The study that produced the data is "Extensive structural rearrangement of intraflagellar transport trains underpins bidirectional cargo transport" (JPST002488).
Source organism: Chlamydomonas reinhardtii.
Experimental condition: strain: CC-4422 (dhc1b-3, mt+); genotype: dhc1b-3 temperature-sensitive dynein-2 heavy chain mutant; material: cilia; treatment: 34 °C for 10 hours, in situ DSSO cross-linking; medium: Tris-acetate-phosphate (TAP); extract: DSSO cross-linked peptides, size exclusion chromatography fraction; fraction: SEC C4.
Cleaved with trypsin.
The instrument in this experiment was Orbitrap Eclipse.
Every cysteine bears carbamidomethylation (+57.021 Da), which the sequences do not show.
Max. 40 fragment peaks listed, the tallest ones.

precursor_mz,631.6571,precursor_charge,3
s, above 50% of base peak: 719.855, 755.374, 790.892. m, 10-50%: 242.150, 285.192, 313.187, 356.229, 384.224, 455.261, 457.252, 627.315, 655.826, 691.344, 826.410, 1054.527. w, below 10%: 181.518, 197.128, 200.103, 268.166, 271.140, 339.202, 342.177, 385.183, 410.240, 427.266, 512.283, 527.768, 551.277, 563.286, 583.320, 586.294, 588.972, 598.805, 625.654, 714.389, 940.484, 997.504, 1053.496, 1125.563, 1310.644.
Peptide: AGLAAAGAGGAAGGPEKEPANR
How sure: 99%
Alternatives: n/a
Modifications: none
Elemental formula: C78H129N27O28
Matched intensity: 94%
Cleavages seen: 16 of 21
Source protein: Calponin-homology (CH) domain-containing protein (CHLRE_17g704300v5, A0A2K3CP55)
Location: 2916-2937
Taxon: Chlamydomonas reinhardtii
Order not fixed by the main ion series: A1-G2, P15-E16, P19-R22
Peak assignments:
200.103 int AAG
242.150 b3
271.140 int AAAG
285.192 a4
313.187 b4
356.229 a5
384.224 b5
427.266 a6
455.261 b6
457.252 y4
512.283 b7
527.768 y10²⁺
551.277 y19³⁺
563.286 y11²⁺
583.320 b8
586.294 y5
588.972 y20³⁺
598.805 y12²⁺
625.654 prec-H2O³⁺
627.315 y13²⁺
655.826 y14²⁺
691.344 y15²⁺
714.389 y6
719.855 y16²⁺
755.374 y17²⁺
790.892 y18²⁺
826.410 y19²⁺
940.484 y8
997.504 y9
1054.527 y10
1125.563 y11
1310.644 y14